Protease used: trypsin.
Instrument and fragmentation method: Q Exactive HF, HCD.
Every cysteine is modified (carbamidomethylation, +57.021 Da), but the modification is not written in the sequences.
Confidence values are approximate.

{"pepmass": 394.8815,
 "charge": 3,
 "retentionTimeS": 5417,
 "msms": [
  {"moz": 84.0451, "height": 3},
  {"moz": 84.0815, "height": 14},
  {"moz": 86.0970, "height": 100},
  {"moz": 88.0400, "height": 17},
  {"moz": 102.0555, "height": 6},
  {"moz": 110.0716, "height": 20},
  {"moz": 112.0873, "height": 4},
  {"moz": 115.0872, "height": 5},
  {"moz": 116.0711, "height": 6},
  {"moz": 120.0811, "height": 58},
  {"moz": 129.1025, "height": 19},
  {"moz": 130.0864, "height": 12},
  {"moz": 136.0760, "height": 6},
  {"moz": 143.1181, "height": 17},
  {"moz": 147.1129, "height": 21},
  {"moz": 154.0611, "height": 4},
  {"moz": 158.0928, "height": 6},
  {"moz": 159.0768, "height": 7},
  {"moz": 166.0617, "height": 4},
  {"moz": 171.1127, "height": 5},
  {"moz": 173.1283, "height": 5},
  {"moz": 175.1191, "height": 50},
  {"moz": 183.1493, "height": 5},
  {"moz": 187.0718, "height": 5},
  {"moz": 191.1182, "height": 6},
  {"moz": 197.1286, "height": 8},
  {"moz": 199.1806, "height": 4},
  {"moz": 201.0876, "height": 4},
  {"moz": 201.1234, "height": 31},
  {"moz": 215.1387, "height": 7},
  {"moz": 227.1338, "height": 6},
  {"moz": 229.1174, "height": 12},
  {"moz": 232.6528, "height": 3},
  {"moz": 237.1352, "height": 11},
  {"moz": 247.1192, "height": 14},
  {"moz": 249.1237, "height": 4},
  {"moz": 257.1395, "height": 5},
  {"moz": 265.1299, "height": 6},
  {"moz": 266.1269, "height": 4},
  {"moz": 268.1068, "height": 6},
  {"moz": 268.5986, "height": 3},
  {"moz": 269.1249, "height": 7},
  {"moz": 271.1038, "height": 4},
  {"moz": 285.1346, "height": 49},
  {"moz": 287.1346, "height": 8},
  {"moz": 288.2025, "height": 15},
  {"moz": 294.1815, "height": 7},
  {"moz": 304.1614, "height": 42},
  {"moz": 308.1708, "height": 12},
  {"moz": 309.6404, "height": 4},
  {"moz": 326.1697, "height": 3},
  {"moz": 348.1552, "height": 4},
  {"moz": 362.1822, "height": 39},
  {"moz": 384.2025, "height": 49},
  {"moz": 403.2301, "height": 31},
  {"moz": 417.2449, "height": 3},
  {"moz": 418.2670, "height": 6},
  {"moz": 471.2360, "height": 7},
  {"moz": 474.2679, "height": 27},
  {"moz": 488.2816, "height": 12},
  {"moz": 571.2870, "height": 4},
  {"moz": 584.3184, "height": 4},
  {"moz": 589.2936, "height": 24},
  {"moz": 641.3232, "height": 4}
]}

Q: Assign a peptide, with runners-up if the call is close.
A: FHVPLDAVER
Probability: 99%
Alternative assignments: nothing close

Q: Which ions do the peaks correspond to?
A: 175.1191 = y1, 304.1614 = y2, 403.2301 = y3, 474.2679 = y4, 589.2936 = y5, 285.1346 = b2, 384.2025 = b3, 158.0928 = y1-NH3, 287.1346 = y2-NH3, 571.2870 = y5-H2O, 257.1395 = a2, 143.1181 = internal AV-CO, 159.0768 = internal DA-CO, 171.1127 = internal AV, 187.0718 = internal DA, 197.1286 = internal VP, 201.1234 = internal LD-CO, 229.1174 = internal LD, 237.1352 = internal HV, 326.1697 = internal PLD, 84.0451 = imm. E-H2O, 86.0970 = imm. L/I, 88.0400 = imm. D, 102.0555 = imm. E, 110.0716 = imm. H, 112.0873 = imm. R-NH3, 120.0811 = imm. F

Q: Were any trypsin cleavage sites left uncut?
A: No, none.